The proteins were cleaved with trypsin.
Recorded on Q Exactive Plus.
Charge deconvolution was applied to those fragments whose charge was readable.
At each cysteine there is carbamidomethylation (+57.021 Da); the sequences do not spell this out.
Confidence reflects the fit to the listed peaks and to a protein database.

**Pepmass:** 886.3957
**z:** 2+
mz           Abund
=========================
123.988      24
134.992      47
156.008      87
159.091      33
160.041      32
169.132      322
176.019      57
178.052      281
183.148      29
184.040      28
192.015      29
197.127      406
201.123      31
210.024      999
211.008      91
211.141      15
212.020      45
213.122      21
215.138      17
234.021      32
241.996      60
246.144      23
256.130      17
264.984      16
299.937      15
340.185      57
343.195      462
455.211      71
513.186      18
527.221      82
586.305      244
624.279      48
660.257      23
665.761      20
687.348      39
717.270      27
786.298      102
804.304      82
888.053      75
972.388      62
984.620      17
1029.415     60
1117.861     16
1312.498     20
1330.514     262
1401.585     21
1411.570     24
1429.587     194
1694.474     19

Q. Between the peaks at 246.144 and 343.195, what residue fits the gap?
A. Delta = 97.051; match: proline (P) (residue mass 97.053).

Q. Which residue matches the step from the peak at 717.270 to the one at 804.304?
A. For a gap of 87.034, the match is serine (S), with residue mass 87.032.

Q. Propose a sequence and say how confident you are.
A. SCHAGFGSPAGWDVPVGA
Est. probability: 0.99

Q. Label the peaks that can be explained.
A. 246.14 y3 | 343.20 y4 | 513.19 b5 | 660.26 b6 | 717.27 b7 | 804.30 b8 | 972.39 b10 | 1029.42 b11 | 1330.51 b13 | 665.76 b13++ | 1429.59 b14 | 786.30 b8-H2O | 1312.50 b13-H2O | 1411.57 b14-H2O | 1401.59 a14 | 256.13 int. SPA | 527.22 int. PAGWD | 159.09 Imm-W

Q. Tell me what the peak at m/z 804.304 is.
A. Peak at m/z 804.304, assigned b8: the first 8 residues (SCHAGFGS), charge 1+.

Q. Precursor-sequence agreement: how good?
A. The error is -0.9 ppm, given a calculated m/z of 886.3965.